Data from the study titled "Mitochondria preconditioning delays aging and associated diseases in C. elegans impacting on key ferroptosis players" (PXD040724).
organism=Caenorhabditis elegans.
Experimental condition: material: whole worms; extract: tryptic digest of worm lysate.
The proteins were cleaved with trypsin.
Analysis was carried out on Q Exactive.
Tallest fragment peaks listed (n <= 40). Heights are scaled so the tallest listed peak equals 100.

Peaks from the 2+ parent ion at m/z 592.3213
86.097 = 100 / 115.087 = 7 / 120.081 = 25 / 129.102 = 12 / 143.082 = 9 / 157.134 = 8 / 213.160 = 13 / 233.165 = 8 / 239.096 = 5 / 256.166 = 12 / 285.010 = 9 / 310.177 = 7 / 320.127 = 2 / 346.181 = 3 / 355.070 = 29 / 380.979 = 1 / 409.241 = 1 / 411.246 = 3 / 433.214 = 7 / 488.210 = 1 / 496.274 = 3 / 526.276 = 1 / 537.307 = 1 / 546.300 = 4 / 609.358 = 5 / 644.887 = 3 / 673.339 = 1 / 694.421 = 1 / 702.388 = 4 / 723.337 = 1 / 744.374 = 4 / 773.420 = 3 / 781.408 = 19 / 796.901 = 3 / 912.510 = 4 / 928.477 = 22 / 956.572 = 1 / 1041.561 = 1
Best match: AAIFGDLSVYK
Confidence: 99%
Formula: C56H86N12O16 | Error: -0.4 ppm | Explained intensity: 65% | Protein match: Purple acid phosphatase (CELE_Y105C5B.15, Q9U309) | Species: Caenorhabditis elegans | Measured neutral mass: 1182.628 Da | Residues whose order the peaks leave open: G5-D6, Y10-K11
Ions assigned: 86.097 = imm(L/I); 115.087 = a2; 120.081 = imm(F); 129.102 = y1-H2O; 143.082 = b2; 256.166 = b3; 310.177 = y2; 409.241 = y3; 496.274 = y4; 609.358 = y5; 781.408 = y7; 928.477 = y8; 1041.561 = y9